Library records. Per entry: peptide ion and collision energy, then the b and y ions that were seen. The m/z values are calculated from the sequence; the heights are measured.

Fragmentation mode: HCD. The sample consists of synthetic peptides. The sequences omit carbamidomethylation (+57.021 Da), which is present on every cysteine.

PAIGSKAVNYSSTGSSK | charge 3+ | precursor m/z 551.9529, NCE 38
* ion 1372.670: 3 y14
* ion 1228.617: 3 y12
* ion 1100.522: 23 y11
* ion 1029.485: 23 y10
* ion 930.416: 37 y9
* ion 838.478: 4 b9
* ion 816.373: 33 y8
* ion 778.899: 6 y16(2+)
* ion 743.381: 6 y15(2+)
* ion 724.435: 7 b8
* ion 686.839: 8 y14(2+)
* ion 658.328: 4 y13(2+)
* ion 653.310: 60 y7
* ion 625.367: 11 b7
* ion 614.812: 6 y12(2+)
* ion 566.278: 40 y6
* ion 554.330: 7 b6
* ion 479.246: 31 y5
* ion 426.235: 5 b5
* ion 378.198: 34 y4
* ion 362.721: 3 b8(2+)
* ion 339.203: 5 b4
* ion 321.177: 19 y3
* ion 313.187: 4 b7(2+)
* ion 282.181: 11 b3
* ion 234.145: 29 y2
* ion 169.097: 100 b2
* ion 147.113: 19 y1

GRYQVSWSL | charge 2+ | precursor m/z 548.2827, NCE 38
* ion 964.464: 17 b8
* ion 877.432: 31 b7
* ion 691.352: 99 b6
* ion 604.320: 42 b5
* ion 505.252: 55 b4
* ion 377.193: 19 b3
* ion 346.180: 9 b6(2+)
* ion 219.134: 98 y2
* ion 214.130: 14 b2
* ion 132.102: 100 y1

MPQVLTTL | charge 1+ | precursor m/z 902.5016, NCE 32
* ion 771.461: 4 y7
* ion 670.359: 6 b6
* ion 569.312: 29 b5
* ion 456.228: 98 b4
* ion 357.159: 100 b3
* ion 334.197: 2 y3
* ion 233.150: 7 y2
* ion 229.101: 10 b2

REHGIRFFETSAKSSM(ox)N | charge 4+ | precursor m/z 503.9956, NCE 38
* ion 780.408: 12 b13(2+)
* ion 740.324: 7 y7
* ion 716.360: 34 b12(2+)
* ion 680.841: 23 b11(2+)
* ion 653.292: 9 y6
* ion 637.325: 18 b10(2+)
* ion 593.315: 10 b5
* ion 586.802: 100 b9(2+)
* ion 578.629: 8 b15(3+)
* ion 549.618: 7 b14(3+)
* ion 522.280: 38 b8(2+)
* ion 480.231: 6 b4
* ion 448.746: 15 b7(2+)
* ion 423.210: 5 b3
* ion 391.537: 21 b9(3+)
* ion 375.212: 30 b6(2+)
* ion 348.523: 10 b8(3+)
* ion 299.500: 5 b7(3+)
* ion 286.151: 15 b2
* ion 280.096: 5 y2
* ion 250.477: 5 b6(3+)
* ion 212.109: 20 b3(2+)
* ion 133.061: 79 y1